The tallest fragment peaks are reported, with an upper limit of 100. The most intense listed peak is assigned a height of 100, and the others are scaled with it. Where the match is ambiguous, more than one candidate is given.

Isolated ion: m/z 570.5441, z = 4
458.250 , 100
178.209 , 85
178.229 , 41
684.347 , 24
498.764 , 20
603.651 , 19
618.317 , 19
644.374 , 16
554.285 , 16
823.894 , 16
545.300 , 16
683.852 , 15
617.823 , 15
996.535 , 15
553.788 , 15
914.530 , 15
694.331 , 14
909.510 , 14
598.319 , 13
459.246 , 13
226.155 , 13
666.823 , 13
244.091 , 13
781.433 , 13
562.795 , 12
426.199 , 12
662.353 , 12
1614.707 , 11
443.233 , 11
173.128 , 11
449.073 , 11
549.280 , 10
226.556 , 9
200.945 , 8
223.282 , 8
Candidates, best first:
1. GGENIK(+114.04)SINQQSGAHVELQR [90%]
Modified residues: a diglycine remnant of ubiquitin on K6 | Calculated monoisotopic mass: 2278.1414 Da | Error: +2.6 ppm | Explained intensity: 34% | Organism: Homo sapiens | Order taken from the database: G1-E3, N4-I5, K6-I8, N9-Q10, S12-A14, E17-R20
Fragment matches:
| m/z | ion |
|---|---|
| 244.091 | b3 |
| 498.764 | y9^2 |
| 545.300 | y4 |
| 553.788 | y10-H2O^2 |
| 554.285 | y10-NH3^2 |
| 562.795 | y10^2 |
| 603.651 | y15^3 |
| 617.823 | y11-H2O^2 |
| 618.317 | y11-NH3^2 |
| 644.374 | y5 |
| 683.852 | y12^2 |
| 684.347 | y12^2 13C |
| 781.433 | y6 |
| 996.535 | y9 |

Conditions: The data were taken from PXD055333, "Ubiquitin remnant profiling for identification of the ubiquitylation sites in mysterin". Species: Homo sapiens. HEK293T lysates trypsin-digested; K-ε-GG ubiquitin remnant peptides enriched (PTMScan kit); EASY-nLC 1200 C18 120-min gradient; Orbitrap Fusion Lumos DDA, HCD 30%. Sample conditions: strain: HEK293T; material: cells; genotype: mysterin wild type overexpression; extract: K-ε-GG ubiquitin remnant peptide enrichment. For digestion, trypsin was used. Mass spectrometer Orbitrap Fusion Lumos, fragmentation HCD.